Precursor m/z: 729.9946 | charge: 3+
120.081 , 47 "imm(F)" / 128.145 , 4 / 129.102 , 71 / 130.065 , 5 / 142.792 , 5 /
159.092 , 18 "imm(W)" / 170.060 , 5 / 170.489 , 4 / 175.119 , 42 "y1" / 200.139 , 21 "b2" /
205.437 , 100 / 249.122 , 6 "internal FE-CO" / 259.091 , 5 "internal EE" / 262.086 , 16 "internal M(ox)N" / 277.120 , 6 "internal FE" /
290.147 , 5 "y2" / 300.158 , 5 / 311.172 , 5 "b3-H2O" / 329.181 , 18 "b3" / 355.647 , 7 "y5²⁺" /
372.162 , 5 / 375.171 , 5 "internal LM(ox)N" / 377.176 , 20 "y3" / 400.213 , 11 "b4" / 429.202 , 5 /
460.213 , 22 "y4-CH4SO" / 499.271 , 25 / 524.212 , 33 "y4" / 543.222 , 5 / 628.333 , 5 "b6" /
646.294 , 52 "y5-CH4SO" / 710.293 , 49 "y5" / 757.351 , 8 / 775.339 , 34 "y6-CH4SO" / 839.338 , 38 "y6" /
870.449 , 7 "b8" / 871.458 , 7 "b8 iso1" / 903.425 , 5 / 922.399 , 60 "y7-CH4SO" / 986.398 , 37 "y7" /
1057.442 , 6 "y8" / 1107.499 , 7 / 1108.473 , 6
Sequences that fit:
  AKEAVEELM(ox)NAFEWM(ox)SDR (99%)
Error: +0.3 ppm
Species: Pyrococcus furiosus
Precursor neutral mass: 2186.962 Da
Stretches of unproven order: A1-K2, V5-E6, E7-L8, M9-N10

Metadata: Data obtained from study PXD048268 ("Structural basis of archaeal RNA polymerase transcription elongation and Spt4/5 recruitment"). Species of origin: Pyrococcus furiosus. Recorded for this sample: material: His-tag affinity eluate from cell lysate; genotype: His-tagged rpoD (RNA polymerase subunit D); treatment: pulldown bait: His-tagged RNA polymerase; time: 12 hours growth; medium: half-strength SME with yeast extract, peptone, pyruvate; setting: 95 °C, anaerobic. Digestion of the proteins employed trypsin. MS/MS acquired on Q Exactive HF.